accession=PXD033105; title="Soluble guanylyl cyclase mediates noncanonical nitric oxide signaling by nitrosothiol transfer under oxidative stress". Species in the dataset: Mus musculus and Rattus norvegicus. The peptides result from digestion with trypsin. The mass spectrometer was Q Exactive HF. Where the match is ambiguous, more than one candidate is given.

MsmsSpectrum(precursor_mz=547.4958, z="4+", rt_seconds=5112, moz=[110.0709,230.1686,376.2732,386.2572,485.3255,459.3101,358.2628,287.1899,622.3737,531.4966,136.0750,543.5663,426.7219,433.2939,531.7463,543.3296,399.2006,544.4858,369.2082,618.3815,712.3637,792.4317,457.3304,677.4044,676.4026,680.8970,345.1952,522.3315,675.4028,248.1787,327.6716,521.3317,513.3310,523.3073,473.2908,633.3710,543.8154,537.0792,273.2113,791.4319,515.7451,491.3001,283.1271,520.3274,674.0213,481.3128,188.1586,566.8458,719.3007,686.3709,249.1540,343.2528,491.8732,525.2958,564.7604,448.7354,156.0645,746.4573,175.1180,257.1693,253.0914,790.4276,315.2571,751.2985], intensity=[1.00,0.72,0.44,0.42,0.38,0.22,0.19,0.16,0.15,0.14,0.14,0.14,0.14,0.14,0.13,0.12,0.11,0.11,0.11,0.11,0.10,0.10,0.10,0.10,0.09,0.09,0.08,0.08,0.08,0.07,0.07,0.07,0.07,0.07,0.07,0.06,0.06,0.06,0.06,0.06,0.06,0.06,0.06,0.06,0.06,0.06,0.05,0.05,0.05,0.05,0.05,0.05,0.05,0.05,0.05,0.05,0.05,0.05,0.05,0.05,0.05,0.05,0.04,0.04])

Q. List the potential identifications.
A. [+229.1629]-GVVHDDM[+15.9949]EC[+45.9877]SHYM[+15.9949]K[+229.1629] (prob. 99%)

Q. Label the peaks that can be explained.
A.
- Imm-H, 110.0709
- Imm-Y, 136.0750
- tag ion, 230.1686
- HD internal, 253.0914
- b1+, 287.1899
- a2+, 358.2628
- b5++, 369.2082
- y1+, 376.2732
- b2+, 386.2572
- b6++, 426.7219
- a3+, 457.3304
- y2-CH4SO+, 459.3101
- b3+, 485.3255
- y2+, 523.3073
- p-CH4SO++++, 531.4966
- p-CH4SO++++ isotope, 531.7463
- b8++, 564.7604
- y3-CH4SO+, 622.3737
- y3+, 686.3709
- b11++, 751.2985

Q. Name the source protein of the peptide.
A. Methionine aminopeptidase 2 (Metap2, O08663, Mus musculus), residues 372 to 385; the same sequence is also encoded elsewhere (other genes: 2).

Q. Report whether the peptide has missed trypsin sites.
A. There are none.

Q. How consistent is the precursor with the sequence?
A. The calculated m/z is 547.4990, so the error is -5.9 ppm.

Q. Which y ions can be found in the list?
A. y1, y2 and y3.